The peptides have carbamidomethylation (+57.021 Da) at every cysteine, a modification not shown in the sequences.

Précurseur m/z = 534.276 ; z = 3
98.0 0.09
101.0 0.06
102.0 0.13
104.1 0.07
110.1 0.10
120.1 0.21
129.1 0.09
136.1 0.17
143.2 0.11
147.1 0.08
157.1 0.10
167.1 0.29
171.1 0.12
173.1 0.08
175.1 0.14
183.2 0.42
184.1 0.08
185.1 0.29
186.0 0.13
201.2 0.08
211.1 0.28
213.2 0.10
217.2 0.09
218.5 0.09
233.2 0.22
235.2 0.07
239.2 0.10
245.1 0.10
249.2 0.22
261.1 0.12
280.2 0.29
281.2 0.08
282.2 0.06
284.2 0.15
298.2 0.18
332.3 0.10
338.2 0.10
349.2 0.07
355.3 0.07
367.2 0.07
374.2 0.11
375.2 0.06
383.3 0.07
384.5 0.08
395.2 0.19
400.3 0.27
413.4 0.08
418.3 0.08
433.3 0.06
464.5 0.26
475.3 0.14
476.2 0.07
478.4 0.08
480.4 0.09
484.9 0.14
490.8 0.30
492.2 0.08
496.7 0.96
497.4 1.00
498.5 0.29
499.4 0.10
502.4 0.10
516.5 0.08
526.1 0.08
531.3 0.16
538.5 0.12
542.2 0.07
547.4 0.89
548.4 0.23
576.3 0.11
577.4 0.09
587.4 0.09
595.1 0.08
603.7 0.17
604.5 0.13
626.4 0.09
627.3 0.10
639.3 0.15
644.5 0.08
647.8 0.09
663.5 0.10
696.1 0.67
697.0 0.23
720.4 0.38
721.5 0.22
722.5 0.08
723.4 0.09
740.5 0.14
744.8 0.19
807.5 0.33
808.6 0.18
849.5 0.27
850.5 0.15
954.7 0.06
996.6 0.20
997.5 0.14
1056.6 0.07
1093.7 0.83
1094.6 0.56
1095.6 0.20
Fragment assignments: y1 (175.1), y2 (338.2), y3 (475.3), y4 (576.3), y5 (663.5), y6 (720.4), y7 (849.5), y8 (996.6), y9 (1093.7), y9²⁺ (547.4), y12²⁺ (696.1), y13²⁺ (744.8), y13³⁺ (496.7), b4 (395.2), y10-H2O²⁺ (595.1), a2 (183.2), a5 (480.4), imm. H (110.1), imm. F (120.1), imm. Y (136.1), y6+i (721.5), y7+i (850.5), y8+i (997.5), y9+i (1094.6)
Interpretation: LPPSLPFEGSTHYR (almost certain)
Formula: C74H109N19O21
Matched intensity: 41%
Backbone bonds with an ion: 12 of 13
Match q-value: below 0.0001
Taxon: Toxoplasma gondii
Precursor neutral mass: 1599.806 Da

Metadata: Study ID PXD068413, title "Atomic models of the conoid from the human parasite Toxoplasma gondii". This sample is of Toxoplasma gondii origin. Proteolytic enzyme: trypsin. The peptides were measured on Orbitrap Eclipse. Fragment masses are of low resolution, good to about 0.5 m/z.